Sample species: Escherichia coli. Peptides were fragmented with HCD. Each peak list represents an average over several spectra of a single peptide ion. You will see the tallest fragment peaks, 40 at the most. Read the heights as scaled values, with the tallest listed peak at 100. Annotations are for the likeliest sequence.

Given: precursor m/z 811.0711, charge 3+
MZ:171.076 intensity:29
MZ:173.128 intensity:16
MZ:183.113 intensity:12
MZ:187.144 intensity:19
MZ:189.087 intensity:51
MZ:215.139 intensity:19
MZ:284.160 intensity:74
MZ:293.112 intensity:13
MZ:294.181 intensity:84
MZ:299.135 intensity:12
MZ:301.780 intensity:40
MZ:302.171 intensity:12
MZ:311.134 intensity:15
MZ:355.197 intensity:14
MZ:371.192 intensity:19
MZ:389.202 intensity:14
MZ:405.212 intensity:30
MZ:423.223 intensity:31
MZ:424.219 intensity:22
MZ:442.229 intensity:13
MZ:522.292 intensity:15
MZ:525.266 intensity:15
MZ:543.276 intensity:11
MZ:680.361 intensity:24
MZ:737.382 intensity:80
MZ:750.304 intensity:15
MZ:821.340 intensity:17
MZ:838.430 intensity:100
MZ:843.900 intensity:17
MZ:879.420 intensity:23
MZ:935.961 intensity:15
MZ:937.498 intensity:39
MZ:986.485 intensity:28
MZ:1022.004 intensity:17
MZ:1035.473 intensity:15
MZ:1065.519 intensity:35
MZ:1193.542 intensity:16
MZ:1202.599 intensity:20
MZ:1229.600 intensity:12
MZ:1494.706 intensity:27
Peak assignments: 294.181 y2; 423.223 y3; 522.292 y4; 680.361 y6; 737.382 y7; 838.430 y8; 937.498 y9; 1229.600 y11; 843.900 y15^2+; 879.420 y16^2+; 935.961 y17^2+; 986.485 y18^2+; 1022.004 y19^2+; 1065.519 y20^2+; 189.087 b2; 302.171 b3; 389.202 b4; 1202.599 b12; 1494.706 b14; 405.212 y3-H2O; 525.266 y10-NH3^2+; 171.076 b2-H2O; 284.160 b3-H2O; 371.192 b4-H2O; 442.229 b5-H2O; 543.276 b6-H2O; 187.144 internal TL-CO; 215.139 internal TL; 293.112 internal YE
Hits:
* STLSATLAGREDYEVTGGTVEFK (99%)
Modified residues: none
Bonds covered: 15 of 22
Protein match: Probable ATP-dependent transporter SufC (sufC, P77499)
Protein positions: 41-63
Order not fixed by the main ion series: S1-T2, G9-D12, Y13-E14, G18-T19, F22-K23